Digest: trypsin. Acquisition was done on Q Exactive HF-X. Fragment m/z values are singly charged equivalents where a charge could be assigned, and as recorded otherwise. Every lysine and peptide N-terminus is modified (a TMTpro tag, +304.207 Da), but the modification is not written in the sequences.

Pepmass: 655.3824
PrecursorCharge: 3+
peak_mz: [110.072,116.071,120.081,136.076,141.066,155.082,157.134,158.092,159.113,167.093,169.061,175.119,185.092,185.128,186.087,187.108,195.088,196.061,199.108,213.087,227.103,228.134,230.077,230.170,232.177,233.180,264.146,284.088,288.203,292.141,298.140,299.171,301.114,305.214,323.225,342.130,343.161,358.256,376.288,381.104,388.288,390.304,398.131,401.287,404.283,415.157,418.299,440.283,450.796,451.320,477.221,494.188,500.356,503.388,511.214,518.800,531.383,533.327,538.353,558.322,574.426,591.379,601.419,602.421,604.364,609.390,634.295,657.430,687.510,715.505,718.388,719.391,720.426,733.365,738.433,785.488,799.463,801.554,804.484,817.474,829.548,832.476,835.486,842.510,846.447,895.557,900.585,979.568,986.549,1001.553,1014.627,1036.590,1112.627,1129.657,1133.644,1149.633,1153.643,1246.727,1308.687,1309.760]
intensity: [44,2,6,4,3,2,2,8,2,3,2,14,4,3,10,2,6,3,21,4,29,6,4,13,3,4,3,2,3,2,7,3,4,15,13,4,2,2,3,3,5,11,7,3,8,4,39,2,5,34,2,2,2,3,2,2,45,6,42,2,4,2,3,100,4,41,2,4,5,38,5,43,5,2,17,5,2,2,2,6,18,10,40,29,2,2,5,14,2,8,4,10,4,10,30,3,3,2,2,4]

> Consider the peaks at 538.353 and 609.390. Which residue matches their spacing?
Delta = 71.037; match: alanine (A) (residue mass 71.037).

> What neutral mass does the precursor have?
Computed: 1963.125 Da. Method: (m/z − 1.00728) × 3.

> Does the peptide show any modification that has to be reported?
No, none.

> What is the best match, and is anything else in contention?
LIAINANDPEASK
Confidence in the match: 0.99

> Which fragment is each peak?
{"451.320": "y1 +K", "538.353": "y2 +S", "609.390": "y3 +A", "738.433": "y4 +E", "835.486": "y5 +P", "418.299": "b1 +L", "531.383": "b2 +I", "602.421": "b3 +A", "715.505": "b4 +I", "829.548": "b5 +N", "900.585": "b6 +A", "1014.627": "b7 +N", "1129.657": "b8 +D", "591.379": "y3-18", "720.426": "y4-18", "817.474": "y5-18", "1112.627": "b8-17", "390.304": "a1", "503.388": "a2", "574.426": "a3", "687.510": "a4", "801.554": "a5", "157.134": "int IA-28", "158.092": "int NA-28", "185.092": "int DP-28", "185.128": "int IA", "186.087": "int NA", "199.108": "int PE-28", "213.087": "int DP", "227.103": "int PE", "228.134": "int IN", "230.077": "int ND", "298.140": "int PEA", "299.171": "int AIN", "301.114": "int AND", "342.130": "int DPE", "415.157": "int NAND", "305.214": "intact tag"}

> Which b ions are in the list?
b1, b2, b3, b4, b5, b6, b7 and b8.

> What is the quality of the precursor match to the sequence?
Calc. m/z 655.3818, error +0.9 ppm.

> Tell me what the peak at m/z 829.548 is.
Assignment for m/z 829.548: b5, i.e. the first 5 residues (LIAIN), charge 1+.